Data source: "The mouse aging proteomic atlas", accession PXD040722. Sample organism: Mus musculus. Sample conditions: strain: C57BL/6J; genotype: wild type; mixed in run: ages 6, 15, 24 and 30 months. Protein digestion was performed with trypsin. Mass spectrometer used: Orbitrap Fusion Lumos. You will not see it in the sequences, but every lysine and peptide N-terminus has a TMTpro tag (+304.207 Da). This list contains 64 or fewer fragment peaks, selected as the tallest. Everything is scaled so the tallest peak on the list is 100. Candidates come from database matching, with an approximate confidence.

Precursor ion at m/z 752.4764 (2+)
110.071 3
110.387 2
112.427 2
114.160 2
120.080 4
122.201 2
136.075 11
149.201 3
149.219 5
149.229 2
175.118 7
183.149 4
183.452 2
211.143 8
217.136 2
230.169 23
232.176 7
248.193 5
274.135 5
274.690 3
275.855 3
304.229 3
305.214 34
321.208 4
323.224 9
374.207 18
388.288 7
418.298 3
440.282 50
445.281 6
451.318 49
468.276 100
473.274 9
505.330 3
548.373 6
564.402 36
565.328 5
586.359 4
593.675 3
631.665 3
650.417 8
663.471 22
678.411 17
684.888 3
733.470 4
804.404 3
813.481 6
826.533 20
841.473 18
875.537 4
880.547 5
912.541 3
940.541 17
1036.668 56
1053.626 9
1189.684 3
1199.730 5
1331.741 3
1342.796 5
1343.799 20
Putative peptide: YPLYVLK [secure]
PTMs: only the fixed ones
Formula: C62[13C]14H120N10[15N]4O16
Monoisotopic mass: 1502.9358 Da
Precursor mass error: +1.6 ppm
Share of listed intensity explained: 73%
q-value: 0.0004
From protein: Carboxypeptidase B2 (Cpb2, Q9JHH6)
Marked peaks: 451.32 = y1, 564.40 = y2, 663.47 = y3, 826.53 = y4, 1036.67 = y6, 468.28 = b1, 565.33 = b2, 678.41 = b3, 841.47 = b4, 940.54 = b5, 1053.63 = b6, 440.28 = a1, 650.42 = a3, 813.48 = a4, 183.15 = PL-CO internal, 211.14 = PL internal, 374.21 = PLY internal, 473.27 = PLYV internal, 586.36 = PLYVL internal, 136.08 = Imm-Y, 305.21 = cleaved tag